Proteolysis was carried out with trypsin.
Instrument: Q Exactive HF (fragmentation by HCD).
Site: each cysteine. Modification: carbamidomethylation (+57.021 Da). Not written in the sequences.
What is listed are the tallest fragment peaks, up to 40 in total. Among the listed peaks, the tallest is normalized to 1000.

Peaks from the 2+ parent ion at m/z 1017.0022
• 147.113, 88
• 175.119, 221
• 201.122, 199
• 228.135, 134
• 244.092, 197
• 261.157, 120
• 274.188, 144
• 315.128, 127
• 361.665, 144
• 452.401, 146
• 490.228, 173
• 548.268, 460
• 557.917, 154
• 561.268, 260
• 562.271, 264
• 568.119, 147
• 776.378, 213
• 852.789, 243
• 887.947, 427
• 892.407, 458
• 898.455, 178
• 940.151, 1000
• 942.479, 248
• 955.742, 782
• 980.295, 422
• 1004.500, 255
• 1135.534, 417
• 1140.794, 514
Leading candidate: DQANIDKIMIDLDGTENK
Match confidence: 90%
Molecular formula: C84H141N23O33S
Precursor error: +5.7 ppm
Bond coverage: 8 of 17
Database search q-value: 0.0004
Observed mass: 2031.990 Da
Interpreted peaks: {"y5": 548.268, "y10": 1135.534, "y9": 1004.500, "y7": 776.378, "b2": 244.092, "b8": 898.455, "b3": 315.128, "y2": 261.157, "y1": 147.113}